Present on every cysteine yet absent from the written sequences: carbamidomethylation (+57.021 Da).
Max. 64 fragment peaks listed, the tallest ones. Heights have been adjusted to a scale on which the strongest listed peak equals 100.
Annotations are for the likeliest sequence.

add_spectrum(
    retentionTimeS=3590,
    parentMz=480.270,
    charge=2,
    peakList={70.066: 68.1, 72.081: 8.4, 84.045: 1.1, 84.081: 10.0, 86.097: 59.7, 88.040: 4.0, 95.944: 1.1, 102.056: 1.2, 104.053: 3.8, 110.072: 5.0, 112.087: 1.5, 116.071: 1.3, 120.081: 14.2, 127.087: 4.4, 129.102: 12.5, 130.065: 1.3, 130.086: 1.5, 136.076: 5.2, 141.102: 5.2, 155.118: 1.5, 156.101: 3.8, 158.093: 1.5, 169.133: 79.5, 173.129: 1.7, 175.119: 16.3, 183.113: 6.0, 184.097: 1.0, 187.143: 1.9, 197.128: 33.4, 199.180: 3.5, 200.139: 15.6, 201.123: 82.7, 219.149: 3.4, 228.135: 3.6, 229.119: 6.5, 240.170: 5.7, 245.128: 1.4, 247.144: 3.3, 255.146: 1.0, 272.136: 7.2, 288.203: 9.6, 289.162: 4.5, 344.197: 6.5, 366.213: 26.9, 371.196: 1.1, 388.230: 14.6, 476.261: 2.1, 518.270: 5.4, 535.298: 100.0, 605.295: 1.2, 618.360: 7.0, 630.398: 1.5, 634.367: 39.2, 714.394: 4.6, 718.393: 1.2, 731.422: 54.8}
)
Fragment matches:
175.119 → y1+ +R
289.162 → y2+ +N
388.230 → y3+ +V
535.298 → y4+ +F
634.367 → y5+ +V
731.422 → y6+ +P
366.213 → y6++
229.119 → b2+ +DI
158.093 → y1-NH3+
272.136 → y2-NH3+
518.270 → y4-NH3+
714.394 → y6-NH3+
88.040 → a1+
201.123 → a2+
169.133 → int PV-CO
197.128 → int PV
219.149 → int VF-CO
247.144 → int VF
344.197 → int PVF
70.066 → immonium P
72.081 → immonium V
86.097 → immonium L/I
112.087 → immonium R-NH3
120.081 → immonium F
Hits:
  DIPVFVNR (99%)
Modified residues: none | Chemical formula: C44H70N12O12 | Share of listed intensity explained: 84% | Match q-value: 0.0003 | Source protein: Transmembrane 9 superfamily member (DPMN_138127, A0A9D4JH00) | Species: Dreissena polymorpha | Order not fixed by the main ion series: D1-I2

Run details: The sample is from Dreissena polymorpha. Digestion of the proteins employed trypsin. Acquisition instrument: Q Exactive.